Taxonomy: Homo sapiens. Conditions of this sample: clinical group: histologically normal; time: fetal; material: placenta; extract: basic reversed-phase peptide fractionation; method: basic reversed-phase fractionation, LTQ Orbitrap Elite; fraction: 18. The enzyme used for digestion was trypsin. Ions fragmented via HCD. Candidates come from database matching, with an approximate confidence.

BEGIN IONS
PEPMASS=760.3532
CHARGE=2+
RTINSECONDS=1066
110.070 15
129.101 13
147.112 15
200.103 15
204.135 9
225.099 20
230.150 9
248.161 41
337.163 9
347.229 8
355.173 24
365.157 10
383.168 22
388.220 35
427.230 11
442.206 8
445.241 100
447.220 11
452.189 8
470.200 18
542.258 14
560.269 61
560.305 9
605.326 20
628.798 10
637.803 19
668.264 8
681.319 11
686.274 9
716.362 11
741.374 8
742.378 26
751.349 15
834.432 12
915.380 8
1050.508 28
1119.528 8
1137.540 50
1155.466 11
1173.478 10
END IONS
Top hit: ASSHSSQ[Deamidated]TQGGGSVTK [99%]
Calculated mass: 1518.6910 Da; Precursor mass error: +0.5 ppm; Share of listed intensity explained: 67%; Cleavages seen: 9 of 15; Source protein: Prelamin-A/C (LMNA, P02545); Organism: Homo sapiens; Neutral mass: 1518.692 Da
What each peak is:
  147.112 y_1
  248.161 y_2
  347.229 y_3
  605.326 y_7
  834.432 y_9
  1050.508 y_11
  1137.540 y_12
  637.803 y_13^2+
  681.319 y_14^2+
  383.168 b_4
  470.200 b_5
  686.274 b_7
  915.380 b_9
  1173.478 b_13
  129.101 y_1-18
  230.150 y_2-18
  716.362 y_8-17
  1119.528 y_12-18
  560.269 y_12-18^2+
  628.798 y_13-18^2+
  365.157 b_4-18
  452.189 b_5-18
  668.264 b_7-18
  1155.466 b_13-18
  355.173 a_4
  442.206 a_5
  751.349 precursor-18^2+
  225.099 int(SH)
  110.070 immonium H